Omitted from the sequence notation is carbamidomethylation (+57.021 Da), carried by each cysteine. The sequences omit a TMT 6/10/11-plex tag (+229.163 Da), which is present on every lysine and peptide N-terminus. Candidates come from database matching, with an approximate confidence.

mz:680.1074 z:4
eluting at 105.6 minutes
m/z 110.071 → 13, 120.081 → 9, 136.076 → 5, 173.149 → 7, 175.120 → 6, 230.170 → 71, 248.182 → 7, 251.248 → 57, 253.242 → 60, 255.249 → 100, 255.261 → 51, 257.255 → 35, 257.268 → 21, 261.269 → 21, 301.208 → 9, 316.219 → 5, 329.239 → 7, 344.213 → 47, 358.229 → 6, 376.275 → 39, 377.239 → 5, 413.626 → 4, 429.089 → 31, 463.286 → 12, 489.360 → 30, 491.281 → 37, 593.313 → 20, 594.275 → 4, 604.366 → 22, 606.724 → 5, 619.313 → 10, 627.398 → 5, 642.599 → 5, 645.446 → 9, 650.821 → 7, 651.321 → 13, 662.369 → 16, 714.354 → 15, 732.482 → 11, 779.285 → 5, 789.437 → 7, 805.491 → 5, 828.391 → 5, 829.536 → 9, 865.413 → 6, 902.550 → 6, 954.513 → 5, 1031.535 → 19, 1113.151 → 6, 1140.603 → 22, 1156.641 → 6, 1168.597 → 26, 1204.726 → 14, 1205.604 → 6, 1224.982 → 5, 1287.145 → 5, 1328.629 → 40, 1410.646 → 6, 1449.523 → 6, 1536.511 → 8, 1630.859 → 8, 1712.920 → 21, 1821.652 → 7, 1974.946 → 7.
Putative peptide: VTLMDQGGHCVASSSEPSGVLK (very strong, 99%)
Modified residues: only the fixed ones
Calculated mass: 2716.3930 Da
Precursor mass error: +2.8 ppm
Explained intensity: 30%
Protein match: Beta-glucuronidase (A0A3Q2D076)
Neutral mass: 2716.400 Da
Marked peaks:
y1 376.275
y2 489.360
y4 645.446
y5 732.482
y6 829.536
b1 329.239
b5 789.437
b8 1031.535
b9 1168.597
b10 1328.629
b11++ 714.354
y5-NH3++ 358.229
b14-NH3++ 828.391
a9 1140.603
imm H 110.071
tag ion 230.170

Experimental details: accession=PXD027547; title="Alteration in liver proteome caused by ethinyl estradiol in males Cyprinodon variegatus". The biological source of the sample is Cyprinodon variegatus. Proteins were cut into peptides with trypsin. The spectra were recorded on LTQ Orbitrap Elite.